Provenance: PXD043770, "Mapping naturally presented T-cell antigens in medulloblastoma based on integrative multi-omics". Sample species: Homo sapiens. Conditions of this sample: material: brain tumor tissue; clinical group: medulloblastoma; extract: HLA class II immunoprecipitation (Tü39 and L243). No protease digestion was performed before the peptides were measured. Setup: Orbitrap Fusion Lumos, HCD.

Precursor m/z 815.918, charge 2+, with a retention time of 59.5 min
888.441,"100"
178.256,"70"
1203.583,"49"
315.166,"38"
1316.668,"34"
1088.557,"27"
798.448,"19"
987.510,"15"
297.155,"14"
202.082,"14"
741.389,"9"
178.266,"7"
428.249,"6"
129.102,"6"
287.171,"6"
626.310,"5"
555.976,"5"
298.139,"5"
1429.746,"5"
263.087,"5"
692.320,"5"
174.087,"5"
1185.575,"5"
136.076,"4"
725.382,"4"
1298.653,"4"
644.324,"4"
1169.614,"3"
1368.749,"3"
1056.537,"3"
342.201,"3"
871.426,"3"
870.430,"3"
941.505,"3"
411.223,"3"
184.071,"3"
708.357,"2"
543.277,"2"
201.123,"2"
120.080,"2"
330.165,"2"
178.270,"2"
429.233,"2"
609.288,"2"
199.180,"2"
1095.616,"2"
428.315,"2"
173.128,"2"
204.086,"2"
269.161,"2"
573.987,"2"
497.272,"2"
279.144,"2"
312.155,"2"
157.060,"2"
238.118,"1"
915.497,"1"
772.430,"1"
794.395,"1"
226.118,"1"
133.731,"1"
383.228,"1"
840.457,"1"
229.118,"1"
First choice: NSLLDTVPVRSSVDE
Probability correct: 99%
Calculated mass: 1629.8210 Da
Explained intensity: 70%
Bond coverage: 9 of 14
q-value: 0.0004
Protein: Phospholipid transfer protein (PLTP, P55058)
Measured neutral mass: 1629.821 Da
Order not fixed by the main ion series: N1-S2, P8-V9, S11-V13, D14-E15
Labelled peaks: 263.087 (y2); 692.320 (y6); 888.441 (y8); 987.510 (y9); 1088.557 (y10); 1203.583 (y11); 1316.668 (y12); 1429.746 (y13); 202.082 (b2); 315.166 (b3); 428.249 (b4); 543.277 (b5); 644.324 (b6); 1095.616 (b10); 1368.749 (b13); 870.430 (y8-H2O); 1185.575 (y11-H2O); 1298.653 (y12-H2O); 184.071 (b2-H2O); 297.155 (b3-H2O); 298.139 (b3-NH3); 411.223 (b4-NH3); 626.310 (b6-H2O); 725.382 (b7-H2O); 174.087 (a2); 287.171 (a3); 173.128 (int. SL-CO); 201.123 (int. SL); 229.118 (int. LD); 312.155 (int. LDT-H2O); 330.165 (int. LDT); 342.201 (int. LLD); 429.233 (int. SLLD); 871.426 (y8-H2O isotope)